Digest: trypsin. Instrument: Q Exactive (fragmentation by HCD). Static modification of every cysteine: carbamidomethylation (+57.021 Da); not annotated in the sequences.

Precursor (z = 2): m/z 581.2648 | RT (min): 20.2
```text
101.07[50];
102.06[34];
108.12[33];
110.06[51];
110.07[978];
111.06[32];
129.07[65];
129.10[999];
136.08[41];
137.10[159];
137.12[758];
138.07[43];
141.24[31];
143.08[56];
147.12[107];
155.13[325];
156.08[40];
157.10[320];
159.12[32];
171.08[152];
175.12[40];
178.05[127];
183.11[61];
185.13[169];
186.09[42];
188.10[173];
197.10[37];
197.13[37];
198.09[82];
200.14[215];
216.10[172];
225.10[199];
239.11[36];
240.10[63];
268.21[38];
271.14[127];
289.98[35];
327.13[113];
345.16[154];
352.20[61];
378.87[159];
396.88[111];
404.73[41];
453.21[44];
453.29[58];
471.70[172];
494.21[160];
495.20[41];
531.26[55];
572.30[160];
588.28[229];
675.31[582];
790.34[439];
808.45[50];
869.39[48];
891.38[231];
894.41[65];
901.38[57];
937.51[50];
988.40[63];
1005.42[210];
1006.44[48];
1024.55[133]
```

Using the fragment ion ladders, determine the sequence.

Neutral mass 1160.515 Da (precursor m/z 581.2648, 2+).

Stepping through the y ions from the C-terminus, beginning from water plus a proton (19.018):
y1 185.13: +166.11 = R(+10.01)
y2 345.16: +160.03 = C(+57.02)
y4 531.26: +186.10 = a mass that would fit S + V
y5 588.28: +57.02 = G
y6 675.31: +87.03 = S
y7 790.34: +115.03 = D
y8 891.38: +101.04 = T
y9 1005.42: +114.04 = N
Last y ion to MH+: 156.10 = a mass that would fit R, or G + V

In the b series, reading runs from the N-terminus and begins at a proton (1.007):
b 157.10: +156.09 = a mass that would fit R, or G + V
b 271.14: +114.04 = N

That gives [156.09]NTDSG[186.10]CR(+10); these steps do not settle the rest.

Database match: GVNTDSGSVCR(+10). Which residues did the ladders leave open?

Gap 156.09 -> GV (156.090)
Gap 186.10 -> SV (186.100)
Its calculated mass is 1160.512 Da, and the precursor gives 1160.515.

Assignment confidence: 99%
Identified fragments: 129.10: a2 | 157.10: b2 | 185.13: y1 | 271.14: b3 | 345.16: y2 | 494.21: y9-H2O^2+ | 531.26: y4 | 588.28: y5 | 675.31: y6 | 790.34: y7 | 891.38: y8 | 988.40: y9-NH3 | 1005.42: y9